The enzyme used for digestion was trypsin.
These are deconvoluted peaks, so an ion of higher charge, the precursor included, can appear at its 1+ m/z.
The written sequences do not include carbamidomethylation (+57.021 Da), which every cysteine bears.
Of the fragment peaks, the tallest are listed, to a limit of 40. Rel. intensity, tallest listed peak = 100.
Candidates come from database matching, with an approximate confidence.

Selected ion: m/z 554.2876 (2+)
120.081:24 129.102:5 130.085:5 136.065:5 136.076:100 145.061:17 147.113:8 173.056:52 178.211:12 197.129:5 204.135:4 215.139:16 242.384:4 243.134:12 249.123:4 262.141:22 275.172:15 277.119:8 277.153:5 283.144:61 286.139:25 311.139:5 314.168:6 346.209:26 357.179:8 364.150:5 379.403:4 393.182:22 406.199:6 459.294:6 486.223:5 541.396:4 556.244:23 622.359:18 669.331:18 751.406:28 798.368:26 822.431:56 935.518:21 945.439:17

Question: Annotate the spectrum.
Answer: {"y1-H2O": 129.102, "y1-NH3": 130.085, "Y immonium": 136.076, "a1": 145.061, "y1": 147.113, "b1": 173.056, "y2": 204.135, "y3": 275.172, "b2": 286.139, "y4": 346.209, "b3": 357.179, "int AEY": 364.150, "int EYI": 406.199, "y5": 459.294, "b4": 486.223, "y6": 622.359, "y7": 751.406, "y8": 822.431, "y9": 935.518}

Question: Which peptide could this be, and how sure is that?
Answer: {"[+43.0058]-EIAEYIAAGK": "90%"}

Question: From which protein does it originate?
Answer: IST1 homolog (LOC118280929, A0A9R0DJP3, Spodoptera frugiperda), residues 39 to 48; number of other genes with the same peptide: 2.